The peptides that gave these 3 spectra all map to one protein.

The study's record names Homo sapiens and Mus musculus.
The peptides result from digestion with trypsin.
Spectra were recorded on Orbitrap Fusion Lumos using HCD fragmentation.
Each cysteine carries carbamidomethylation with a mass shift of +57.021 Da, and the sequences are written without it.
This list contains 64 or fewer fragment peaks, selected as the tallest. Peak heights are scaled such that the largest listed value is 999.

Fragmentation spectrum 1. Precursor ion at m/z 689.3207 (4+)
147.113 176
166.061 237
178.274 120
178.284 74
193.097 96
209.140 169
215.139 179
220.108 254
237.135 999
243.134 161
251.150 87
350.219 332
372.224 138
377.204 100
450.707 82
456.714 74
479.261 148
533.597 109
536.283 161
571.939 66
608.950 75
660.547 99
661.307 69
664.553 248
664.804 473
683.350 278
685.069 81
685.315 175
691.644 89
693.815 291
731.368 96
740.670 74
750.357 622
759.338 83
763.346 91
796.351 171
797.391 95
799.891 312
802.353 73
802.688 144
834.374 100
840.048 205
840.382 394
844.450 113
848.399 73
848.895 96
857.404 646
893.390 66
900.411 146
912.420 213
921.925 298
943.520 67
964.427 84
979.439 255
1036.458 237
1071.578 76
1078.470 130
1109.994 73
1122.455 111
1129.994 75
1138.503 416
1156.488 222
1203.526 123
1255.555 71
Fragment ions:
y1 +K	147.113
y3 +TE	377.204
y6 +EQE	763.346
y7 +H	900.411
y7²⁺	450.707
y11²⁺	693.815
y12²⁺ +I	750.357
y13²⁺ +V	799.891
y13³⁺	533.597
y14²⁺ +D	857.404
y14³⁺	571.939
y15²⁺ +E	921.925
y16²⁺ +D	979.439
y17²⁺ +N	1036.458
y18²⁺ +F	1109.994
y19²⁺ +G	1138.503
y19³⁺	759.338
y20³⁺ +E	802.353
y21³⁺ +L	840.048
y22⁴⁺ +H	664.553
b2 +VH	237.135
b3 +L	350.219
b4 +E	479.261
b5 +G	536.283
b6 +F	683.350
b7 +N	797.391
b8 +D	912.420
b8²⁺	456.714
b10 +ED	1156.488
b11 +V	1255.555
y14-H2O²⁺	848.399
y14-NH3²⁺	848.895
y19-NH3²⁺	1129.994
a2	209.140
prec-NH3⁴⁺	685.069
int. LE-CO	215.139
int. LE	243.134
int. HL	251.150
y22⁴⁺ isotope	664.804
prec-NH3⁴⁺ isotope	685.315
y20³⁺ isotope	802.688
y21³⁺ isotope	840.382
Proposed sequence: VHLEGFNDEDVISRQDHEQETEK
Probability correct: 99%

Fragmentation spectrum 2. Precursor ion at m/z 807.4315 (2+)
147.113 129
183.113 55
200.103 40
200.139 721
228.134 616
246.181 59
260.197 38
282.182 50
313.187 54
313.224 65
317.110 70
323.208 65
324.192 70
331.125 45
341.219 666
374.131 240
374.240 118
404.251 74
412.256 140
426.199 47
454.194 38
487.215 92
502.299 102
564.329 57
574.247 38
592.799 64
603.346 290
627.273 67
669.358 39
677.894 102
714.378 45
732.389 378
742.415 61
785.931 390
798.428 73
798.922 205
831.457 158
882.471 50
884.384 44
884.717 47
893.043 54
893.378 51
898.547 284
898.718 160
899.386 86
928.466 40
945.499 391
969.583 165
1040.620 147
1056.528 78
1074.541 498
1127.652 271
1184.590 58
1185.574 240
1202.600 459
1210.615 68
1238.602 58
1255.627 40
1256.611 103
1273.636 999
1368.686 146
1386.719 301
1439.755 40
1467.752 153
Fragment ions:
y1 +K	147.113
y2 +L	260.197
y3 +N	374.240
y4 +Q	502.299
y5 +T	603.346
y6 +E	732.389
y7 +V	831.457
y8 +N	945.499
y9 +E	1074.541
y10 +Q	1202.600
y11 +A	1273.636
y12 +L	1386.719
b2 +NL	228.134
b3 +L	341.219
b4 +A	412.256
b6 +QE	669.358
b8 +NV	882.471
b13	1467.752
y6-H2O	714.378
y8-NH3	928.466
y9-H2O	1056.528
y10-H2O	1184.590
y10-NH3	1185.574
y10-H2O²⁺	592.799
y11-H2O	1255.627
y11-NH3	1256.611
b3-H2O	323.208
b3-NH3	324.192
a2	200.139
a3	313.224
a13	1439.755
prec-H2O²⁺	798.428
prec-NH3²⁺	798.922
int. AQ	200.103
int. LAQ	313.187
Proposed sequence: NLLAQENVETQNLK
Probability correct: 99%

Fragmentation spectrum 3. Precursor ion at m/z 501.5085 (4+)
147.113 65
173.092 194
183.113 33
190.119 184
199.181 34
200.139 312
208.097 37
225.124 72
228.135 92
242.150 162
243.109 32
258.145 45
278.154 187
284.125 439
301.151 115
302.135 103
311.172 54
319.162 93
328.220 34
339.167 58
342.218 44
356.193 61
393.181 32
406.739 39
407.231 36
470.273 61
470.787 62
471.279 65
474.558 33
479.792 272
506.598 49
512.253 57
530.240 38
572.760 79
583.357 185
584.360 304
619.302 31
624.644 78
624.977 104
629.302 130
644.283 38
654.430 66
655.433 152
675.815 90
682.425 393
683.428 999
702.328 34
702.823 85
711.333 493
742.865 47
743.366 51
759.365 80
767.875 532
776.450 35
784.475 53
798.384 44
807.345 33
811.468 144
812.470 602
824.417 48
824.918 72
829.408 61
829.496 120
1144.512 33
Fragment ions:
y1 +K	147.113
y2 +M	278.154
y3 +D	393.181
y4 +H	530.240
y5 +N	644.283
y6 +Y	807.345
y11²⁺	675.815
y12²⁺ +A	711.333
y12³⁺	474.558
y13²⁺ +I	767.875
y13³⁺	512.253
y14²⁺ +I	824.417
b2 +LQ	242.150
b3 +N	356.193
y12-H2O²⁺	702.328
y12-NH3²⁺	702.823
y13-NH3²⁺	759.365
b2-NH3	225.124
b3-NH3	339.167
int. ATQ	301.151
y14²⁺ isotope	824.918
Proposed sequence: LQNIIASRATQYNHDMK
Probability correct: 99%

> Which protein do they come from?
Afadin- and alpha-actinin-binding protein (SSX2IP, Q9Y2D8, Homo sapiens).

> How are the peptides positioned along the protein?
NLLAQENVETQNLK (113-126), LQNIIASRATQYNHDMK (183-199), VHLEGFNDEDVISRQDHEQETEK (363-385).

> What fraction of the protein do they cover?
The sequence coverage is 54 of 614 residues, equal to 9%.